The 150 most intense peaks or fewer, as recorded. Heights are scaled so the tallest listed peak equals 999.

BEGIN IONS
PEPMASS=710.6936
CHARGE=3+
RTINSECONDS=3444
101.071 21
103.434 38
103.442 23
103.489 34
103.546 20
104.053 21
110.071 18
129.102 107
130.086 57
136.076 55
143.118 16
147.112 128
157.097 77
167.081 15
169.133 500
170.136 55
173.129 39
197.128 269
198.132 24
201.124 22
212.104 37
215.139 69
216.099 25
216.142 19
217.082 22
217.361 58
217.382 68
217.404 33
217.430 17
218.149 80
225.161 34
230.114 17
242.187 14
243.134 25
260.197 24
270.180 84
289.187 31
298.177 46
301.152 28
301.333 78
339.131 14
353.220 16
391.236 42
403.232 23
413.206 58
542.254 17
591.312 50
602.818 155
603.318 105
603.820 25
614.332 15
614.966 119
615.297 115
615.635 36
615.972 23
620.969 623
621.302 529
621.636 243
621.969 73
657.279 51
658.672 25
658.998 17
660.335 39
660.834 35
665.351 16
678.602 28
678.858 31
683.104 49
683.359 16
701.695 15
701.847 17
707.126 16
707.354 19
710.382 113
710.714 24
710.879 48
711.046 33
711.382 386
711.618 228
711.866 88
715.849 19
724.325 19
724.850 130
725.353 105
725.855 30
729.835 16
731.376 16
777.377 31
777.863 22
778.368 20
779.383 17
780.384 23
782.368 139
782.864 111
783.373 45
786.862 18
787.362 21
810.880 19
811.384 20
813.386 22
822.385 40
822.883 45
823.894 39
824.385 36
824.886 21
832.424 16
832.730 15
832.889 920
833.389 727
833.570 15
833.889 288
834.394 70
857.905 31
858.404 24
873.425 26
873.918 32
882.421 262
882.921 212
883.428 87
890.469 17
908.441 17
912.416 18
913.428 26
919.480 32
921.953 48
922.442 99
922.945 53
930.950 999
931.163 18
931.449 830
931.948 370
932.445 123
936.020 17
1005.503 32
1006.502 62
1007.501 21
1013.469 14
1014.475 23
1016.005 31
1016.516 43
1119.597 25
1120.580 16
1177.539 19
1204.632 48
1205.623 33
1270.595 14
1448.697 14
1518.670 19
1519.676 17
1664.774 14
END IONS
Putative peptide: VGIPVTDEN(+0.98)GTRLGESTNAAK, probability 0.99
Modified residues: deamidation on N9
Calculated monoisotopic mass: 2129.0600 Da
Mass error: -0.5 ppm
Explained intensity: 74%
Bonds covered: 16 of 20
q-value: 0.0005
Observed mass: 2129.059 Da
Order not shown by the fragments: G10-R12, G14-E15, S16-T17
Fragment assignments:
129.102,a2
130.086,y1-NH3
147.112,y1
157.097,b2
169.133,int PV-CO
170.136,int PV-CO iso1
197.128,int PV
198.132,int PV iso1
201.124,y2-NH3
216.099,int TN
217.082,int TD
218.149,y2
242.187,a3
270.180,b3
289.187,y3
298.177,int PVT
403.232,y4
413.206,int PVTD
591.312,y6
602.818,y12^2+
603.318,y12^2+ iso1
603.820,y12^2+ iso2
620.969,y18^3+
621.302,y18^3+ iso1
621.636,y18^3+ iso2
621.969,y18^3+ iso3
660.335,y13^2+
660.834,y13^2+ iso1
715.849,y14-H2O^2+
724.850,y14^2+
725.353,y14^2+ iso1
725.855,y14^2+ iso2
777.377,y8
782.368,y15^2+
782.864,y15^2+ iso1
824.385,y16-NH3^2+
824.886,y16-NH3^2+ iso1
832.889,y16^2+
833.389,y16^2+ iso1
833.889,y16^2+ iso2
834.394,y16^2+ iso3
873.425,y9-NH3
873.918,y17-NH3^2+
882.421,y17^2+
882.921,y17^2+ iso1
883.428,y17^2+ iso2
890.469,y9
908.441,b9-H2O
921.953,y18-H2O^2+
922.442,y18-NH3^2+
922.945,y18-NH3^2+ iso1
930.950,y18^2+
931.449,y18^2+ iso1
931.948,y18^2+ iso2
932.445,y18^2+ iso3
1016.005,y20^2+
1016.516,y20^2+ iso1
1204.632,y12
1448.697,y14
1664.774,y16

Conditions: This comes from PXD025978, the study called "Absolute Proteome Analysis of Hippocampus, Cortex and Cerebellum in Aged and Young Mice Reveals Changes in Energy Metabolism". Organism(s): Mus musculus. Sample conditions: strain: C57BL/10J; extract: SDS lysate, MED FASP LysC and trypsin digest. Peptides were produced with trypsin as the protease. The measurements used Q Exactive HF as the mass spectrometer and HCD for fragmentation.